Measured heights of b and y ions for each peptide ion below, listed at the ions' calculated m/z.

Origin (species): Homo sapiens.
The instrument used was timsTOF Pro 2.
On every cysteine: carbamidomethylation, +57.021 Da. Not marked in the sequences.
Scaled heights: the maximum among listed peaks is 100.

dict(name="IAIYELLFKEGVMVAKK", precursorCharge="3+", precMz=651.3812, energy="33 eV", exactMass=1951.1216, ms2=[(275.208, 48.75, "y2"), (298.213, 40.62, "b3"), (346.245, 62.50, "y3"), (495.294, 41.87, "y9^2+"), (568.828, 58.74, "y10^2+"), (576.354, 53.76, "y5"), (590.318, 45.63, "b5"), (625.370, 51.27, "y11^2+"), (681.913, 41.87, "y12^2+"), (732.444, 48.75, "y7"), (746.434, 31.88, "y13^2+"), (816.487, 31.88, "b7"), (827.965, 58.74, "y14^2+"), (861.486, 47.51, "y8"), (884.508, 100.00, "y15^2+"), (920.026, 73.73, "y16^2+"), (963.555, 48.75, "b8"), (989.581, 38.75, "y9"), (1136.650, 33.74, "y10"), (1249.734, 56.88, "y11"), (1491.860, 26.88, "y13")])

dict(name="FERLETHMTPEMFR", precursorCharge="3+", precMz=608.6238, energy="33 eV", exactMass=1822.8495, ms2=[(340.165, 36.79, "y5^2+"), (390.689, 55.18, "y6^2+"), (433.219, 31.59, "b3"), (453.228, 38.21, "y3"), (457.230, 45.75, "b7^2+"), (522.750, 54.74, "b8^2+"), (524.739, 35.84, "y8^2+"), (573.274, 52.83, "b9^2+"), (582.270, 37.26, "y4"), (675.346, 40.09, "b5"), (679.323, 85.84, "y5"), (686.322, 36.79, "b11^2+"), (776.394, 32.08, "b6"), (780.371, 100.00, "y6"), (911.411, 37.26, "y7"), (913.453, 31.59, "b7"), (1145.541, 15.10, "b9")])

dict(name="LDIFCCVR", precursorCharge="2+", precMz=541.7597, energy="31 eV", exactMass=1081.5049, ms2=[(342.202, 25.95, "b3"), (434.218, 25.10, "y3"), (594.249, 46.02, "y4"), (741.317, 100.00, "y5"), (854.401, 38.50, "y6"), (969.428, 33.47, "y7")])

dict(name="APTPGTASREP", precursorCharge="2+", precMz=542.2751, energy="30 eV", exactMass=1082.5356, ms2=[(270.145, 62.89, "b3"), (488.246, 54.74, "y4"), (525.267, 25.78, "b6"), (559.283, 50.93, "y5"), (660.331, 28.93, "y6"), (717.353, 34.59, "y7"), (814.405, 100.00, "y8"), (839.437, 26.42, "b9"), (915.453, 52.20, "y9"), (968.480, 37.74, "b10")])

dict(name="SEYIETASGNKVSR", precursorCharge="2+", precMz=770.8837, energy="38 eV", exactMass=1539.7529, ms2=[(217.082, 87.99, "b2"), (380.145, 100.00, "b3"), (493.229, 12.00, "b4"), (747.411, 68.02, "y7"), (794.357, 97.31, "b7"), (919.496, 38.67, "y9"), (1048.538, 42.68, "y10"), (1161.622, 98.68, "y11"), (1366.649, 45.34, "b13")])

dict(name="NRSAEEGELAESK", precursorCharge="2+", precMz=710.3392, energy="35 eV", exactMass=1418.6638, ms2=[(744.327, 97.80, "b7"), (862.415, 100.00, "y8"), (873.370, 60.89, "b8"), (986.454, 19.57, "b9"), (1186.533, 78.27, "b11")])

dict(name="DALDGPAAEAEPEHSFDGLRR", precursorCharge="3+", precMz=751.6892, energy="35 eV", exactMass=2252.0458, ms2=[(300.155, 26.10, "b3"), (331.220, 26.88, "y2"), (415.182, 35.57, "b4"), (425.730, 30.03, "y7^2+"), (472.204, 30.44, "b5"), (501.326, 18.58, "y4"), (569.257, 20.56, "b6"), (607.307, 36.35, "y10^2+"), (640.294, 34.40, "b7"), (671.829, 45.85, "y11^2+"), (707.347, 40.31, "y12^2+"), (711.331, 41.89, "b8"), (771.868, 66.02, "y13^2+"), (807.387, 39.92, "y14^2+"), (840.373, 20.95, "b9"), (842.906, 37.16, "y15^2+"), (891.432, 71.92, "y16^2+"), (911.411, 15.42, "b10"), (919.943, 100.00, "y17^2+"), (977.456, 49.41, "y18^2+"), (987.512, 39.14, "y8"), (1033.998, 27.27, "y19^2+"), (1213.607, 21.74, "y10")])

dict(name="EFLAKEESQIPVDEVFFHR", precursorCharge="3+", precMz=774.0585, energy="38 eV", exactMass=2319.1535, ms2=[(312.178, 85.45, "y2"), (573.291, 100.00, "y9^2+"), (606.315, 65.04, "y4"), (686.361, 91.26, "b12^2+"), (705.383, 85.45, "y5"), (834.426, 24.27, "y6"), (847.420, 57.28, "b7"), (930.468, 66.02, "y15^2+"), (934.452, 27.17, "b8"), (949.453, 55.32, "y7"), (965.987, 46.61, "y16^2+"), (1048.521, 71.83, "y8"), (1062.510, 35.91, "b9"), (1145.574, 74.76, "y9"), (1175.594, 20.39, "b10"), (1258.658, 35.91, "y10")])

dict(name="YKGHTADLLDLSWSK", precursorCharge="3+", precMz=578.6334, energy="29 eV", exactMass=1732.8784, ms2=[(387.182, 71.78, "b7^2+"), (420.224, 30.76, "y3"), (443.725, 88.04, "b8^2+"), (486.246, 44.43, "b4"), (500.267, 74.37, "b9^2+"), (507.256, 100.00, "y4"), (557.780, 49.56, "b10^2+"), (574.303, 75.20, "y10^2+"), (614.322, 90.58, "b11^2+"), (620.340, 89.75, "y5"), (721.867, 63.23, "y13^2+"), (735.367, 47.00, "y6"), (773.358, 72.66, "b7"), (785.915, 65.82, "y14^2+"), (848.451, 60.69, "y7"), (886.442, 74.37, "b8"), (961.535, 59.81, "y8"), (999.526, 52.15, "b9"), (1076.562, 53.86, "y9"), (1147.599, 57.28, "y10"), (1248.647, 7.69, "y11")])

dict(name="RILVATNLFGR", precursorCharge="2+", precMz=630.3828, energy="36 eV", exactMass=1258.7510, ms2=[(482.345, 51.66, "b4"), (492.293, 41.67, "y4"), (553.382, 79.15, "b5"), (654.430, 17.50, "b6"), (768.473, 100.00, "b7"), (778.421, 49.17, "y7"), (877.489, 62.50, "y8"), (881.557, 72.51, "b8"), (990.573, 45.83, "y9"), (1028.625, 27.49, "b9"), (1085.647, 45.83, "b10"), (1103.657, 35.01, "y10")])

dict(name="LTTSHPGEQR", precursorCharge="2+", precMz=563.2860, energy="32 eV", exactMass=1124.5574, ms2=[(303.178, 17.35, "y2"), (489.242, 30.64, "y4"), (540.278, 46.83, "b5"), (586.294, 100.00, "y5"), (723.353, 82.08, "y6"), (810.385, 58.94, "y7"), (823.394, 67.04, "b8"), (911.433, 36.99, "y8"), (951.453, 30.64, "b9"), (1012.481, 41.63, "y9")])

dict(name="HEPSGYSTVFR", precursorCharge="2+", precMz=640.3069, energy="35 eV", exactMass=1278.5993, ms2=[(267.109, 100.00, "b2"), (322.187, 25.56, "y2"), (609.336, 28.34, "y5"), (916.452, 6.67, "y8"), (958.427, 11.66, "b9"), (1013.505, 73.34, "y9"), (1105.495, 16.66, "b10"), (1142.548, 32.79, "y10")])